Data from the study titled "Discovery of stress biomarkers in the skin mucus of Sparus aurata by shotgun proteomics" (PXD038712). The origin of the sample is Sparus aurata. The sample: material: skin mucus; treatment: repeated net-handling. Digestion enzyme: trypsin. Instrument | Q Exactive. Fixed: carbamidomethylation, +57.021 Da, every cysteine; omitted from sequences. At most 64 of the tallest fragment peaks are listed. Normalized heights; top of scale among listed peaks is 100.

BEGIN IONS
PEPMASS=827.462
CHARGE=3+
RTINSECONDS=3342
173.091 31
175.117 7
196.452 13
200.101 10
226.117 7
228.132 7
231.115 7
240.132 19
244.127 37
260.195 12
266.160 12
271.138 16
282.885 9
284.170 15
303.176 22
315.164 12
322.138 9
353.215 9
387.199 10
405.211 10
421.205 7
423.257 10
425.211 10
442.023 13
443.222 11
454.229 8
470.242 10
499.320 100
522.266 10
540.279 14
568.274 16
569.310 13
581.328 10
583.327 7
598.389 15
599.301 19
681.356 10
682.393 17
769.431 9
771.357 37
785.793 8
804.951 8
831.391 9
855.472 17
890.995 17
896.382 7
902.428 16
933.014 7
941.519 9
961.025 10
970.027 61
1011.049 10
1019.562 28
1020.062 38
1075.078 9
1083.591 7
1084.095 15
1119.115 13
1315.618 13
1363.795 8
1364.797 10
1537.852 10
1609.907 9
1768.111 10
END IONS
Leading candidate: TAAAQVGTATASSPTTTRPIITVHK - 90%
Modifications: none; Formula: C106H182N32O36; Calculated monoisotopic mass: 2479.3395 Da; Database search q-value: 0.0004; Protein match: Host cell factor 1 (hcfc1a, A0A671W569); Location: 600-624; Species: Sparus aurata; Measured neutral mass: 2479.364 Da
Peak annotations: {"173.091": "b2", "226.117": "b3-H2O", "244.127": "b3", "266.160": "y2-H2O", "271.138": "internal-AAQ", "284.170": "y2", "315.164": "b4", "425.211": "b5-H2O", "443.222": "b5", "769.431": "y14 2+", "804.951": "y15 2+", "855.472": "y16 2+", "890.995": "y17 2+", "941.519": "y18 2+", "961.025": "y19-H2O 2+", "970.027": "y19 2+", "1011.049": "y20-NH3 2+", "1019.562": "y20 2+", "1020.062": "y20 2+ iso1", "1075.078": "y21-NH3 2+", "1083.591": "y21 2+", "1084.095": "y21 2+ iso1", "1119.115": "y22 2+", "1363.795": "y12", "1364.797": "y12 iso1", "1537.852": "y14"}